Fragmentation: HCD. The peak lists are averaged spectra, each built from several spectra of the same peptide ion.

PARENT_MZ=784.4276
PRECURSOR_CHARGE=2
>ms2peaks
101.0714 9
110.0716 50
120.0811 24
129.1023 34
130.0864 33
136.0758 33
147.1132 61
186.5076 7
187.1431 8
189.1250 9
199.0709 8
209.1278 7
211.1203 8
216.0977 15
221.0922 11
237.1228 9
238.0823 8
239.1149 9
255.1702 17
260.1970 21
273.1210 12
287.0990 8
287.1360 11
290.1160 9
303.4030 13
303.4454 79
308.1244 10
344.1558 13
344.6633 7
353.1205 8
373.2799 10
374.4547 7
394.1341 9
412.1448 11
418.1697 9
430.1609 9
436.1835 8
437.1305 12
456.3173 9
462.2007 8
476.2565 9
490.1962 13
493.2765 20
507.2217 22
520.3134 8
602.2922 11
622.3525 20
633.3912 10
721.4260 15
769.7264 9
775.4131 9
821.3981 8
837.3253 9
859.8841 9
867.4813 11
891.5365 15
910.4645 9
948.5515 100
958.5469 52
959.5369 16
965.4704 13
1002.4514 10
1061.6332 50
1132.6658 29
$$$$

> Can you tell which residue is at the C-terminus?
Lysine, i.e. K.

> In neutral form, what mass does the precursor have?
In daltons, 1566.841, from (m/z − 1.00728) × 2.

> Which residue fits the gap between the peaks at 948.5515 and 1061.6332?
Gap: 113.0817 | Match: leucine or isoleucine (L/I) | Residue mass: 113.0841

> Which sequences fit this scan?
YGSQAIGGIVNFITK, 98%

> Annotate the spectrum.
mz,ion
101.0714,immonium Q
120.0811,immonium F
129.1023,y1-H2O
130.0864,y1-NH3
136.0758,immonium Y
147.1132,y1
216.0977,internal-SQ
221.0922,b2
273.1210,internal-GSQ
287.1360,internal-SQA
290.1160,b3-H2O
308.1244,b3
344.1558,internal-GSQA
418.1697,b4-H2O
436.1835,b4
476.2565,internal-NFIT
490.1962,b5-NH3
507.2217,b5
602.2922,b6-H2O
622.3525,y5
721.4260,y6
891.5365,y8
948.5515,y9
1061.6332,y10
1132.6658,y11